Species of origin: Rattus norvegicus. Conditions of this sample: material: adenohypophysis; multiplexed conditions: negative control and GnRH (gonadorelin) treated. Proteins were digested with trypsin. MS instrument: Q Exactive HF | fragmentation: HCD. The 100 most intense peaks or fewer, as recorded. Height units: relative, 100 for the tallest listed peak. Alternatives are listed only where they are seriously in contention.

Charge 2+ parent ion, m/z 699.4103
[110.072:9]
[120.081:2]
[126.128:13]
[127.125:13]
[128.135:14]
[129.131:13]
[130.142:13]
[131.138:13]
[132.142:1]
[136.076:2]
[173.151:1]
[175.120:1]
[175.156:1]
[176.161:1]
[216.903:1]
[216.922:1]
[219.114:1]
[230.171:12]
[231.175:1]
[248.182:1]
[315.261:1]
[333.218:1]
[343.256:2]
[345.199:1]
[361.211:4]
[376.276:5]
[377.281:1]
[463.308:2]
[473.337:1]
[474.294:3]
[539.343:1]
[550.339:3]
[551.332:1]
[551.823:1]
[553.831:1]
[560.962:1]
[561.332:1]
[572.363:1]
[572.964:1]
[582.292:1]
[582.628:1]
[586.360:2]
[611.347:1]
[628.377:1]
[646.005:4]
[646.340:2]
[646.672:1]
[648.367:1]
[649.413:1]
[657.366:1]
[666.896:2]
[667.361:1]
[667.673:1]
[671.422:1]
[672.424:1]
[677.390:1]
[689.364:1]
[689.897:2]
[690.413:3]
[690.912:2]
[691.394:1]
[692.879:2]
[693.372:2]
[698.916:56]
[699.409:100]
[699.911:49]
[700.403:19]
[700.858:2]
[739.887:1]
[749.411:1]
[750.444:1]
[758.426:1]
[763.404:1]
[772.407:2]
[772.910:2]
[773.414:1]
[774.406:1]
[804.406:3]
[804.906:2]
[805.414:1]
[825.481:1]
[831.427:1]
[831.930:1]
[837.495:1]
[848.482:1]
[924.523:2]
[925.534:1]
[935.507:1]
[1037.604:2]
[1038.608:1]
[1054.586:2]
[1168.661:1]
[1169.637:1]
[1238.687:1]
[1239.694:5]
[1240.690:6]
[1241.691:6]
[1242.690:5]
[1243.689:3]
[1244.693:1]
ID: (+229.16)-MLSSTVSSK(+229.16) (prob. 99%)
Modified residues: a TMT 6/10/11-plex tag on the N-terminus and a TMT 6/10/11-plex tag on K9; Molecular formula: C54[13C]8H110N12[15N]2O19S; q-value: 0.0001; Source protein: Phosphoglucomutase 2 (Pgm2, F7FLB2); Taxon: Rattus norvegicus
Peak identities: p++ at 699.409, p++ iso1 at 699.911, tag reporter at 128.135, tag reporter at 131.138, tag reporter at 126.128, tag reporter at 127.125, tag reporter at 130.142, tag reporter at 129.131, intact tag at 230.171, y1 at 376.276, b1 at 361.211, y3 at 550.339, p-H2O++ at 690.413, b2 at 474.294, y7 at 924.523, y8 at 1037.604, p-H2O++ iso1 at 690.912, y2 at 463.308, b5 at 749.411, b3 at 561.332, intact tag iso1 at 231.175, y4 at 649.413, b6 at 848.482, a1 at 333.218, y6 at 837.495, y8 iso1 at 1038.608, y5 at 750.444, b4 at 648.367, y1 iso1 at 377.281, y7 iso1 at 925.534, b7 at 935.507, tag reporter iso1 at 132.142